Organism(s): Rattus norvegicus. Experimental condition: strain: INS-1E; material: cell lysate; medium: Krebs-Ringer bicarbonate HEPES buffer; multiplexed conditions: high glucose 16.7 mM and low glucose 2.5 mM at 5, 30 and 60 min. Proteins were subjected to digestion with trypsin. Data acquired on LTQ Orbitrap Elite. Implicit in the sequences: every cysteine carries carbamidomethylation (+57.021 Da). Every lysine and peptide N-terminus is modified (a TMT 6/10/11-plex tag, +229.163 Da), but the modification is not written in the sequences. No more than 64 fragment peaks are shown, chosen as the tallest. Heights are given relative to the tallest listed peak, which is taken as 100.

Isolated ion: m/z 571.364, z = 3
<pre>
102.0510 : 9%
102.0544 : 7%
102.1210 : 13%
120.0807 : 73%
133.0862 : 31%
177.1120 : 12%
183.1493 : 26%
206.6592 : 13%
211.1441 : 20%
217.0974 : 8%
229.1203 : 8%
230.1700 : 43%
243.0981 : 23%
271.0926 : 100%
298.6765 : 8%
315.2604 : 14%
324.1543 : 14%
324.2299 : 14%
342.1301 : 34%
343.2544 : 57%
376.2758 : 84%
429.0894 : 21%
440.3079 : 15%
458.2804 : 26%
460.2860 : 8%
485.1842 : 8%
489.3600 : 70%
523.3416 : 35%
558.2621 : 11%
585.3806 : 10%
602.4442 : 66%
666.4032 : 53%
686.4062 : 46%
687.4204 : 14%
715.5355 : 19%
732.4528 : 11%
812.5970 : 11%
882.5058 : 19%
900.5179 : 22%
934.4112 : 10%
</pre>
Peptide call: LPPEFSPLIIK
Certainty: 99%
PTMs: only the fixed ones
Monoisotopic mass: 1711.0690 Da
Explained intensity: 53%
Cleavages seen: 7 of 10
Residues the ladder does not order: P3-E4, F5-P7
Peak labels:
m/z 376.28: y1
m/z 489.36: y2
m/z 602.44: y3
m/z 715.54: y4
m/z 343.25: b1
m/z 440.31: b2
m/z 666.40: b4
m/z 315.26: a1
m/z 183.15: internal PL-CO
m/z 211.14: internal PL
m/z 324.15: internal PPE
m/z 324.23: internal PLI
m/z 102.05: Imm-E
m/z 120.08: Imm-F
m/z 230.17: tag ion